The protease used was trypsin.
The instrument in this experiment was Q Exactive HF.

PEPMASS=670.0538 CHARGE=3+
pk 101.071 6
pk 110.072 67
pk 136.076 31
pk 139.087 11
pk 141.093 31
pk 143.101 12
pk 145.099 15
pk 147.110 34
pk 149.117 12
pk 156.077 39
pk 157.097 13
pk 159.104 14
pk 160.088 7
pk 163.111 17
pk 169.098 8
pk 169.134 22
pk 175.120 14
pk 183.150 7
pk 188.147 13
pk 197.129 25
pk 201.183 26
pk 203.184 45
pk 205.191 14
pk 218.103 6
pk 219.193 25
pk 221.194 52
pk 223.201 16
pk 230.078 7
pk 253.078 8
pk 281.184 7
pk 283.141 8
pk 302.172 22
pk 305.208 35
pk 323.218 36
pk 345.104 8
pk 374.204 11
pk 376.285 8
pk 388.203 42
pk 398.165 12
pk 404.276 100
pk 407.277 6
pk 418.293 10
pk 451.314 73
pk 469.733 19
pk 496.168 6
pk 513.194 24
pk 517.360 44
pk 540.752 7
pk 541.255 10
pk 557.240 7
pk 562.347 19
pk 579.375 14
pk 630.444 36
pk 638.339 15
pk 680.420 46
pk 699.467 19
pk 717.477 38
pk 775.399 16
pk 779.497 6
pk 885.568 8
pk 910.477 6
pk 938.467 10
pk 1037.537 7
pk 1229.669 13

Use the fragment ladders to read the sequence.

Precursor neutral mass is 2007.140 Da (m/z 670.0538, charge state 3+).

From the C-terminus, the y series, with water plus one proton (19.018) as its origin:
y1 451.314: +432.296 = K(+304.21)
y2 579.375: +128.061 = Q
y3 680.420: +101.045 = T
y4 779.497: +99.077 = V
Last y ion to whole peptide (MH+): 1228.65 = an unassigned stretch

Beginning at a proton (1.007), read the b ions from the N-terminus:
b1 404.276: +403.269 = V with the terminal +304.21
b2 517.360: +113.084 = L/I
b3 630.444: +113.084 = L/I
b4 717.477: +87.033 = S
b6 885.568: +168.091 = a gap that fits A + P (order open)
b(n) 1229.669: +344.101 = an unassigned stretch

Putting the steps together: (itraq8)-VLLS[168.091][344.101]VTQK(itraq8). This is not a full sequence. Any L could be I.

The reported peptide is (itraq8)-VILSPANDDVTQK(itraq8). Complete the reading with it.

168.091 Da is PA, whose residues add up to 168.090.
344.101 Da is NDD, whose residues add up to 344.097.
Whole peptide: calculated 2007.146 Da, measured 2007.140.

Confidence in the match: secure, 99%
Peak annotations: b1 at 404.28; y1 at 451.31; y3 at 680.42; b2 at 517.36; b4 at 717.48; b3 at 630.44; internal PANDD at 513.19; y2-NH3 at 562.35; b4-H2O at 699.47; y2 at 579.38; b9 at 1229.67; internal PAND at 398.17; a1 at 376.29; b6 at 885.57; internal NDD at 345.10; y4 at 779.50; immonium Q at 101.07